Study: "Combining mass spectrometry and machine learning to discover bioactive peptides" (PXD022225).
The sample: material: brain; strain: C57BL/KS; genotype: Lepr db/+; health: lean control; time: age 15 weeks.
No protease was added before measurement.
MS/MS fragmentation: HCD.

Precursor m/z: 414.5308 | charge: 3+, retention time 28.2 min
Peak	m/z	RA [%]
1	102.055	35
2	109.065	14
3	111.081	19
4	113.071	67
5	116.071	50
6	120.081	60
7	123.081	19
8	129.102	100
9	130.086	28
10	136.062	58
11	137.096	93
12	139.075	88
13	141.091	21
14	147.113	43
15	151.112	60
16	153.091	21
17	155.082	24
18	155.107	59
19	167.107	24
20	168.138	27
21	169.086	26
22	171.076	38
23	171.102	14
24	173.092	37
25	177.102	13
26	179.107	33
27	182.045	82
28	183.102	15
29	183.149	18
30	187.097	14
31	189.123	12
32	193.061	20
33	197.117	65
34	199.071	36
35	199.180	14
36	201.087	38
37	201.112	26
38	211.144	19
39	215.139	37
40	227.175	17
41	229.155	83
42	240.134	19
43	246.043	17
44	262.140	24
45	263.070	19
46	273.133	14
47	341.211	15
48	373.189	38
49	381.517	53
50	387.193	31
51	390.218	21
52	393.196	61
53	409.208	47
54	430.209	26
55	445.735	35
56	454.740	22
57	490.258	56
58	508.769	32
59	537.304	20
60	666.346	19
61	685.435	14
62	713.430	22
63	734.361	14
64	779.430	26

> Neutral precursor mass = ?
With 1.00728 as the proton mass, (m/z − 1.00728) × 3 = 1240.571 Da.

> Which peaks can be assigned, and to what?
{"y1 +K": 147.113, "y2 +D": 262.140, "y3 +F": 409.208, "y4 +K": 537.304, "y5 +E": 666.346, "y6 +I": 779.430, "y6 2+": 390.218, "y7 2+ +E": 454.740, "y8 2+ +A": 490.258, "b2 +DM(ox)": 263.070, "y1-H2O": 129.102, "y1-NH3": 130.086, "y7-H2O 2+": 445.735, "b2-CH4SO": 199.071, "precursor-CH4SO 3+": 393.196, "imm(E)": 102.055, "imm(F)": 120.081}

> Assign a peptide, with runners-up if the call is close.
{"DM(ox)AEIEKFDK": "99%"}

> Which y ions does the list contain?
y1, y2, y3, y4, y5, y6, y7 and y8.

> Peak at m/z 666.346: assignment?
m/z 666.346 represents y5, namely the last 5 residues (EKFDK), charge 1+.

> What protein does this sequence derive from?
Thymosin beta-4 (Tmsb4x, P20065), residues 12 to 21.